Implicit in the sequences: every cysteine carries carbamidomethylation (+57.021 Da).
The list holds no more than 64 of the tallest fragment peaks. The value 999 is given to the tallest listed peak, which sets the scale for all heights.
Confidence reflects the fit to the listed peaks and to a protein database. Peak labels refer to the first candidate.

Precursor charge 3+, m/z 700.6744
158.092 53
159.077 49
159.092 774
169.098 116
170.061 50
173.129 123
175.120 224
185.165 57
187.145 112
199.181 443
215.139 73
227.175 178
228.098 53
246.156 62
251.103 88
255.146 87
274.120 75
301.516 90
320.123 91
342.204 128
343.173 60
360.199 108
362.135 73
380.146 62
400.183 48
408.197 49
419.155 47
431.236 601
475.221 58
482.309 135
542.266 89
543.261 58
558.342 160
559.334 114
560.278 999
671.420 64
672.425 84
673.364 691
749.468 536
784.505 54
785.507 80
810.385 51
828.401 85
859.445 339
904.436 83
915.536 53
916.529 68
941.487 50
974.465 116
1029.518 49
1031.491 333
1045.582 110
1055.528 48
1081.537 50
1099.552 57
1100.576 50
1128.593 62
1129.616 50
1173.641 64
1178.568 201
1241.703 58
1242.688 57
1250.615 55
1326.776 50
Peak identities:
y1	175.120
y2	246.156
y3	360.199
y4	431.236
y5	560.278
y6	673.364
y7	859.445
y8	974.465
y9	1031.491
y10	1178.568
b2	227.175
b3	342.204
y1-NH3	158.092
y3-NH3	343.173
y5-H2O	542.266
b9-H2O	904.436
a2	199.181
internal TG	159.077
internal FGD	320.123
internal DYT-H2O	362.135
internal DYT	380.146
Imm-W	159.092
Candidate: IIDYTGSTAFGDWLEANAR (confident)
Chemical formula: C94H138N24O31 | Intensity explained: 62% | Backbone bonds with an ion: 12 of 18 | Stretches of unproven order: Y4-A9

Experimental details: The sample is from Streptomyces peucetius subsp. caesius. Cleavage enzyme: trypsin. Tandem mass spectra were obtained on Q Exactive HF by means of HCD fragmentation.